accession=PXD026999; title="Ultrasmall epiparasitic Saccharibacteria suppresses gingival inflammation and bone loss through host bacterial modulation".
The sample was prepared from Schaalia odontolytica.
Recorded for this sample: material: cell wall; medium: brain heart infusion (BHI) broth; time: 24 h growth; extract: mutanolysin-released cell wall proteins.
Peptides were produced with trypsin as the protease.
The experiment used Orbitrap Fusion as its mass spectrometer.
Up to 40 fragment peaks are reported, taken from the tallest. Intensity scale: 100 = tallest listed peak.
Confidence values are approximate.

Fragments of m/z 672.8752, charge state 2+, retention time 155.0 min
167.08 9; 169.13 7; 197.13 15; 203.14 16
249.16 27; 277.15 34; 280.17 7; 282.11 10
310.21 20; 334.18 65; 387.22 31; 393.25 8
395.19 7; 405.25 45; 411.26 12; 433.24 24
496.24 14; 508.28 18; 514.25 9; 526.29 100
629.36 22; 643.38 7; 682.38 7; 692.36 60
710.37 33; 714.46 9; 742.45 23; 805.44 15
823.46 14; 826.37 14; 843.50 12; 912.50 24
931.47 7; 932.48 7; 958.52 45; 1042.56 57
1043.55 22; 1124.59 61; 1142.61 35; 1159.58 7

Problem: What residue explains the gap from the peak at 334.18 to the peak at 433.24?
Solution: With a residue mass of 99.07, valine (V) matches the gap of 99.06.

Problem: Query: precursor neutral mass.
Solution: 1343.736 Da, found by subtracting 1.00728 from the m/z and multiplying the difference by 2.

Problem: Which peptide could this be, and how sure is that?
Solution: LYGVPVLTDPSIA
Match probability: 99%
Alternative assignments: none

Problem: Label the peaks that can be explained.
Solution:
169.13	int. VP-CO
197.13	int. VP
203.14	y2
249.16	a2
277.15	b2
310.21	int. PVL
334.18	b3
387.22	y4
405.25	a4
411.26	int. PVLT
433.24	b4
526.29	int. PVLTD
629.36	b6
714.46	a7
742.45	b7
843.50	b8
912.50	y9
958.52	b9
1124.59	b11-H2O
1142.61	b11

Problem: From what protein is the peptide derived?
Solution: Extracellular solute-binding protein (FOC40_02760, A0A857A5Y4), residues 136 to 148; number of other genes with the same peptide: 3.

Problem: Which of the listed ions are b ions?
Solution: b2, b3, b4, b6, b7, b8, b9 and b11.

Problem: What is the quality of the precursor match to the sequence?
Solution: The calculated value is m/z 672.8741, and the resulting error is +1.6 ppm.